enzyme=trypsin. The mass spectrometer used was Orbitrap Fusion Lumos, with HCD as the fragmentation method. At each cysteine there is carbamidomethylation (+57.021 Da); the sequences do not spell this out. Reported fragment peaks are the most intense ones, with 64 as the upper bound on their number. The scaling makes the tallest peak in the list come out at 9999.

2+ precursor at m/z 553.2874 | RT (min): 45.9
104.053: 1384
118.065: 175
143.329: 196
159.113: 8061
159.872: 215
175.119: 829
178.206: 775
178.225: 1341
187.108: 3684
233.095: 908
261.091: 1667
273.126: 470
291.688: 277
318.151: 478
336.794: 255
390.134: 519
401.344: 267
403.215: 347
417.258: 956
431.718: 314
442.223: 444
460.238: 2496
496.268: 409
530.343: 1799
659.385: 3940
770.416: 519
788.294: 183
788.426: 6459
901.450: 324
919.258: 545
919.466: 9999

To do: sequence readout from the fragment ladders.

The precursor ion at m/z 553.2874 carries charge 2+, so its neutral mass is 1104.560 Da.

y ions, from the C-terminus, starting at water plus a proton (19.018):
y1 175.119: +156.101 = R
y(n) 417.258: +242.139 = possibly E + L/I, or K + N (order not shown)
y(n) 530.343: +113.085 = L/I
y(n) 659.385: +129.042 = E
y(n) 788.426: +129.041 = E
y(n) 919.466: +131.040 = M
What is left from the last y ion to MH+: 186.10 = possibly S + V (order not shown)

b series, N-terminal end first, starting from the mass of a proton (1.007):
b2 187.108: +186.101 = possibly S + V (order not shown)
b3 318.151: +131.043 = M

Partial sequence: <186.101>MEEL<242.139>R. L is written for L/I.

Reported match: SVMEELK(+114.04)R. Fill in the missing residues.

186.101 = SV (calculated 186.100)
242.139 = K(+114.04) (calculated 242.138)
The peptide's calculated mass is 1104.560 Da.

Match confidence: 99%
Assignments: y_6 = 919.466, a_2 = 159.113, y_5 = 788.426, y_4 = 659.385, b_2 = 187.108, y_6 2+ = 460.238, y_3 = 530.343, int(ME) = 261.091, imm. M = 104.053, y_2 = 417.258, int(ME-CO) = 233.095, y_1 = 175.119, int(MEE) = 390.134, y_5-H2O = 770.416, b_3 = 318.151, y_6-H2O = 901.450